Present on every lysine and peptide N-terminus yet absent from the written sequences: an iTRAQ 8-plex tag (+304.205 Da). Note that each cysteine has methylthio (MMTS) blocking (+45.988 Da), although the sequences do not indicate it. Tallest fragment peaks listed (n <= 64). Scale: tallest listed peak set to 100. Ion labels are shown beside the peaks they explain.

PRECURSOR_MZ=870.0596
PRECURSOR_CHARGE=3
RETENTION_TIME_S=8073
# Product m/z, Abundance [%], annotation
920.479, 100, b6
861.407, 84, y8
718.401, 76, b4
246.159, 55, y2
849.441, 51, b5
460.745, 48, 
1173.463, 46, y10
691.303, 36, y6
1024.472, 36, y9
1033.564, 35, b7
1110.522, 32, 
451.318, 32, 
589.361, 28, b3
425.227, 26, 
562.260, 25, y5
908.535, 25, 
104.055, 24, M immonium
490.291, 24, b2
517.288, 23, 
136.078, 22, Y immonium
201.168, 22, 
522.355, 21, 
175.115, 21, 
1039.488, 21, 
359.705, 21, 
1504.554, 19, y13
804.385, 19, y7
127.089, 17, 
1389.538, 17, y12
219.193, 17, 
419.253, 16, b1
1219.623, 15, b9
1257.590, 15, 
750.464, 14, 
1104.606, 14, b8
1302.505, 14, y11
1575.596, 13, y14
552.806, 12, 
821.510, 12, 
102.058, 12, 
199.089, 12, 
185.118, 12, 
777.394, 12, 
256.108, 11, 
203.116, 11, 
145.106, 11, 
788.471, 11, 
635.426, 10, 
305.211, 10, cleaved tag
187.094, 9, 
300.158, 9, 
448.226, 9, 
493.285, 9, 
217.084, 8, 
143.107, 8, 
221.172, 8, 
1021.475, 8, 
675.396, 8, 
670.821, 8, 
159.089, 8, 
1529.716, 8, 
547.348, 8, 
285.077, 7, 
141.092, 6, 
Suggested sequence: NAVEMALADSECYGLENSDAR
ID confidence: firm, 99%
Next best: none found
Mods: only the fixed ones
Error: +0.5 ppm
Share of listed intensity explained: 56%
Cleavages seen: 17 of 20
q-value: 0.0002

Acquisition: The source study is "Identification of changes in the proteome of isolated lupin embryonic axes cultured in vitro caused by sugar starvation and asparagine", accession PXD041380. The study's record names Lupinus albus and Lupinus mutabilis. Axes ground in liquid nitrogen, Tris buffer extraction, TCA/acetone precipitation, FASP digestion, iTRAQ 8plex labelling, pooled, high-pH reversed-phase fractionation (25 fractions), LC-MS/MS on Q Exactive. The sample: material: embryonic axes; time: 96 h in vitro culture; medium: Heller medium. Digestion protease: trypsin. Analysis was carried out on Q Exactive.